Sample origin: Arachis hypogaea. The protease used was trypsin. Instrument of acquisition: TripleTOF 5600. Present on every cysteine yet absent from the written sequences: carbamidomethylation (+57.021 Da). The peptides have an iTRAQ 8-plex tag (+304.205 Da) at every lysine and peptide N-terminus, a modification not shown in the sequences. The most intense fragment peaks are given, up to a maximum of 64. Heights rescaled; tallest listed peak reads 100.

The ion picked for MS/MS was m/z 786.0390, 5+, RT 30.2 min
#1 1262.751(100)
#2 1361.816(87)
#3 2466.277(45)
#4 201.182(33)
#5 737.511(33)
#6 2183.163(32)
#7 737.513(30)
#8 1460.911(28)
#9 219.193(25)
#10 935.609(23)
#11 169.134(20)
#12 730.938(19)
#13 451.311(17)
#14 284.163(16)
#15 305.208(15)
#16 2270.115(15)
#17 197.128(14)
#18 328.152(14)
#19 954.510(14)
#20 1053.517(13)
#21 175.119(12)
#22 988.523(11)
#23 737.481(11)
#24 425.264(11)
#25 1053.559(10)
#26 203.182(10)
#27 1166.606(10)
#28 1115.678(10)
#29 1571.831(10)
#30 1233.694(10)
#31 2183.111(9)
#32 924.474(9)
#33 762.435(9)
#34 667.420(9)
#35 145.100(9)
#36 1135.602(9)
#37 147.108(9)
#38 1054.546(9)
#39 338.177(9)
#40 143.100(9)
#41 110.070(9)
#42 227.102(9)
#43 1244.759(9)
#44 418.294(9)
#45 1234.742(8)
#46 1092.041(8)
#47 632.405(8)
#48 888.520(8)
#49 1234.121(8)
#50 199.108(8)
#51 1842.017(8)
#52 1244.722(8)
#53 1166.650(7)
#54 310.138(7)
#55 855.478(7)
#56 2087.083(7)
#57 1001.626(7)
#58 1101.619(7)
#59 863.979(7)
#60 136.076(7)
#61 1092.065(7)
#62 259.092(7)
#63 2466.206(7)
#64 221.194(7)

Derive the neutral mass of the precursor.
First m/z − 1.00728, then × 5: 3925.159 Da.

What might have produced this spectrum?
KPTPTEVVPVSPEDDQKIEEELQHLR
Conf.: confident, 99%
Competing matches: none found

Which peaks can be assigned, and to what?
* 110.070 = immonium H
* 169.134 = VP-28 internal
* 175.119 = y1
* 197.128 = VP internal
* 199.108 = PT internal
* 227.102 = PE internal
* 259.092 = EE internal
* 310.138 = PTE-18 internal
* 328.152 = PTE internal
* 425.264 = y3
* 730.938 = b8(2+)
* 737.513 = b1
* 855.478 = y11-17(2+)
* 863.979 = y11(2+)
* 924.474 = y7
* 935.609 = b3
* 1053.517 = y8
* 1092.065 = y15(2+)
* 1135.602 = y16(2+)
* 1166.606 = y9
* 1244.759 = b6-18
* 1262.751 = b6
* 1361.816 = b7
* 1460.911 = b8
* 1842.017 = y12
* 2183.111 = y15
* 2183.163 = b15-17
* 2270.115 = y16
* 2466.277 = y18